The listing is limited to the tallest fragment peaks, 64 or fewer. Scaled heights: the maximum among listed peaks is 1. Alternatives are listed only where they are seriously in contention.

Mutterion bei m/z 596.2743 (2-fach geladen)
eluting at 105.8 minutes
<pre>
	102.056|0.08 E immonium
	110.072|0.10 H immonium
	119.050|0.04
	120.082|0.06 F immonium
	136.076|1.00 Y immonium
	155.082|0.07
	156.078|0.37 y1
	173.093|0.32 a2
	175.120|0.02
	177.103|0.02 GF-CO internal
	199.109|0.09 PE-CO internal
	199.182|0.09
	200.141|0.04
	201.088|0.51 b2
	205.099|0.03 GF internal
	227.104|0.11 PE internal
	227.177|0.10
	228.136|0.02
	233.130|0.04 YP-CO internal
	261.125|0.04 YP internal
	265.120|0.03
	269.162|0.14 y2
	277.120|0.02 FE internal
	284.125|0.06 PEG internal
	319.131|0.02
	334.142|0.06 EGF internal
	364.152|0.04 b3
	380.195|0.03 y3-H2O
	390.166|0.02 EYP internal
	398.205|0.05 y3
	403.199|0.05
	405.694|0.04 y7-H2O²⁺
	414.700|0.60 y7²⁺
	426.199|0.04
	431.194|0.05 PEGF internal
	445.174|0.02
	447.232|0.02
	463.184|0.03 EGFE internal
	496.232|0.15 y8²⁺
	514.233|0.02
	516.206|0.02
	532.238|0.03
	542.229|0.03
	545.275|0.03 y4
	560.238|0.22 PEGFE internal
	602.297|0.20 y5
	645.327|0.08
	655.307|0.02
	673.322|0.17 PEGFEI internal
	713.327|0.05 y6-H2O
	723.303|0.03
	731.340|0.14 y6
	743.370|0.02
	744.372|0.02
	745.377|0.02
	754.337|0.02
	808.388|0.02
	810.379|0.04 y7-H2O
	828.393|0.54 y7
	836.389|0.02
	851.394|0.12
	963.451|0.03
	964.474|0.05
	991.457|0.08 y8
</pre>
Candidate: AEYPEGFEIH [very strong]
Modifications: none; Error: +8.1 ppm; Intensity explained: 83%; From protein: Long-chain-fatty-acid--CoA ligase 4 (ACSL4, O60488); Neutral mass: 1190.534 Da; Residues whose order the peaks leave open: A1-E2

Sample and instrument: Sample species: Homo sapiens. Recorded for this sample: method: Q Exactive, LC-MS/MS. MS2 fragmentation method: HCD.